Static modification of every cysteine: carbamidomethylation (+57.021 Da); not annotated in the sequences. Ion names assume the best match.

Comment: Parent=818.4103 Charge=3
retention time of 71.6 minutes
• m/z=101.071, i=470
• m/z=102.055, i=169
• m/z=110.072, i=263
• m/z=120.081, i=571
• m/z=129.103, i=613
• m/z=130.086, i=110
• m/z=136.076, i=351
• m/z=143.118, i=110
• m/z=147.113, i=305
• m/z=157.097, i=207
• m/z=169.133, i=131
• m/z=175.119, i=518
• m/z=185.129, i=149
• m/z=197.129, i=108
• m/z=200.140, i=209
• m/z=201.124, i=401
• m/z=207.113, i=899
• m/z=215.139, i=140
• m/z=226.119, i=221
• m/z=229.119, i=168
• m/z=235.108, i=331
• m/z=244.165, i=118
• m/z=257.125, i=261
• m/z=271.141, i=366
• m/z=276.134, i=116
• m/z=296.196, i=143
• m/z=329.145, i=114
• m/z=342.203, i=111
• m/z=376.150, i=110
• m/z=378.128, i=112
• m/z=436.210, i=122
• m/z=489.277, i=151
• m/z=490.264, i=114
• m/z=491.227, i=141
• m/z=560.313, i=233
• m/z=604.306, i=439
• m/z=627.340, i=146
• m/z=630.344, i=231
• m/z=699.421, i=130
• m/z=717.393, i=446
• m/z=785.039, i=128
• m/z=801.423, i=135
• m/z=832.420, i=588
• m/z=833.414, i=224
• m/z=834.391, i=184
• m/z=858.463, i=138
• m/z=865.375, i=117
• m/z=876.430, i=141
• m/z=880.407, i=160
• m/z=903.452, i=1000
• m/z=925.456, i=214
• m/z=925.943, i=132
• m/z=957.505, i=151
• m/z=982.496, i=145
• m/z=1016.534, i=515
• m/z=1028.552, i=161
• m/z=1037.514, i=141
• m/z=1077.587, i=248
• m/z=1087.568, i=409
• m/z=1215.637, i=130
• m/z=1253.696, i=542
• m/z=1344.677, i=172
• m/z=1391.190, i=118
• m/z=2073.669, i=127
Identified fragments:
175.12 → y1
490.26 → y4
717.39 → y6
832.42 → y7
903.45 → y8
1016.53 → y9
1087.57 → y10
1215.64 → y11
1344.68 → y12
801.42 → y14++
235.11 → b2
491.23 → b4
604.31 → b5
925.46 → b16++
1037.51 → y18-NH3++
834.39 → b7-H2O
207.11 → a2
185.13 → internal-AL
197.13 → internal-LT-H2O
201.12 → internal-DL-CO
215.14 → internal-LT
229.12 → internal-DL
257.13 → internal-QQ
276.13 → internal-FQ
329.15 → internal-EQA
101.07 → immonium Q
102.06 → immonium E
120.08 → immonium F
Call: SFQQLTM(+15.99)EKEQALADLNSVER
Posterior probability: 0.99
PTMs: oxidation on M7 | Explained intensity: 56% | Cleavages seen: 14 of 20 | From protein: Transforming acidic coiled-coil-containing protein 1 (TACC1, O75410) | Organism: Homo sapiens | Precursor neutral mass: 2452.209 Da

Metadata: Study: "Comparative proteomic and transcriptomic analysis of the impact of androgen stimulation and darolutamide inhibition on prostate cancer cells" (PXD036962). This sample is of Homo sapiens origin. VCaP cells lysed in 5% SDS, trypsin digestion (S-trap), high-pH reverse phase fractionation into 6 fractions, 2 h nanoLC-MS/MS on Q Exactive Plus, label-free quantification with MaxQuant. The digesting enzyme was trypsin. Mass spectrometer: Q Exactive Plus. Fragmentation method: HCD.